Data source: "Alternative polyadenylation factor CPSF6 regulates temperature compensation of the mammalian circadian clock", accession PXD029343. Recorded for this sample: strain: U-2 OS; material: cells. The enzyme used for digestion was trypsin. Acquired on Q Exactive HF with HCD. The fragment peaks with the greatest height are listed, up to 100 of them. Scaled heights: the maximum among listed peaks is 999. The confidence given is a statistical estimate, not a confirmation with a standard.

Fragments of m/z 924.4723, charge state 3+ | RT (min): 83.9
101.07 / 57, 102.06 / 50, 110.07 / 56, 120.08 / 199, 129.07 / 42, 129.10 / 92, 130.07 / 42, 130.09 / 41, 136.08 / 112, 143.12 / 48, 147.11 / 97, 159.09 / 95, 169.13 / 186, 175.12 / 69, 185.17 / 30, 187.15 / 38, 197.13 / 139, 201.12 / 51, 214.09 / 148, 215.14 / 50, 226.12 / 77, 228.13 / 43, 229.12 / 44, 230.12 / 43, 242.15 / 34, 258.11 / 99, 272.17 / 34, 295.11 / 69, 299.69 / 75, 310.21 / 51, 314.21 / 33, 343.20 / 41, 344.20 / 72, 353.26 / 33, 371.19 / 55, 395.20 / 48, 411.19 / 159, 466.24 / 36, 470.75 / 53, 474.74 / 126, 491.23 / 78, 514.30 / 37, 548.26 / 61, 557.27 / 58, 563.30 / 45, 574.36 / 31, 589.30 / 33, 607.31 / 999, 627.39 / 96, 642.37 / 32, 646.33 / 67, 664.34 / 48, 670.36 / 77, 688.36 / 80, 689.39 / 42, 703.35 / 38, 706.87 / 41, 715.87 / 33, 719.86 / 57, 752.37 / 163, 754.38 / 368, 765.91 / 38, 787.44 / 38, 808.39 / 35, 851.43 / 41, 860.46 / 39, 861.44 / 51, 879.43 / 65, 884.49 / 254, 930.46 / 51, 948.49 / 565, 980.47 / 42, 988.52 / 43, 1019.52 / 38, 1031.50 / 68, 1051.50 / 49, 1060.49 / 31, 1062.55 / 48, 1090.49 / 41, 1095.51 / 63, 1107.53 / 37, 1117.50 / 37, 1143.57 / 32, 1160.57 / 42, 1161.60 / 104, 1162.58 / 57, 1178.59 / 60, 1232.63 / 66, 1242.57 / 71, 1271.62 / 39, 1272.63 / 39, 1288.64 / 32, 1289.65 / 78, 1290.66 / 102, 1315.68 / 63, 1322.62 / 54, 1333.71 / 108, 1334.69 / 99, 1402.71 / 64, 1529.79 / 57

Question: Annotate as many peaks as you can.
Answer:
* 147.11 = y1
* 395.20 = y3
* 466.24 = y4
* 752.37 = y7
* 851.43 = y8
* 948.49 = y9
* 474.74 = y9(2+)
* 1095.51 = y10
* 548.26 = y10(2+)
* 1242.57 = y11
* 719.86 = y13(2+)
* 129.07 = b2
* 258.11 = b3
* 371.19 = b4
* 557.27 = b5
* 670.36 = b6
* 1062.55 = b10
* 1161.60 = b11
* 1232.63 = b12
* 1333.71 = b13
* 715.87 = b14(2+)
* 1529.79 = b15
* 129.10 = y1-H2O
* 130.09 = y1-NH3
* 688.36 = y7-CH4SO
* 930.46 = y9-H2O
* 1178.59 = y11-CH4SO
* 1315.68 = b13-H2O
* 706.87 = b14-H2O(2+)
* 101.07 = a2
* 230.12 = a3
* 343.20 = a4
* 344.20 = PVF internal
* 491.23 = PVFM(ox) internal
* 563.30 = PHGTVA internal
* 102.06 = imm E
* 110.07 = imm H
* 120.08 = imm F
* 159.09 = imm W

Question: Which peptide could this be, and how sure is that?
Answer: AGELWLPHGTVATPVFM(ox)PVGTQATM(ox)K - confident

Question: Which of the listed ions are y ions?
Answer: y1, y3, y4, y7, y8, y9, y10, y11 and y13.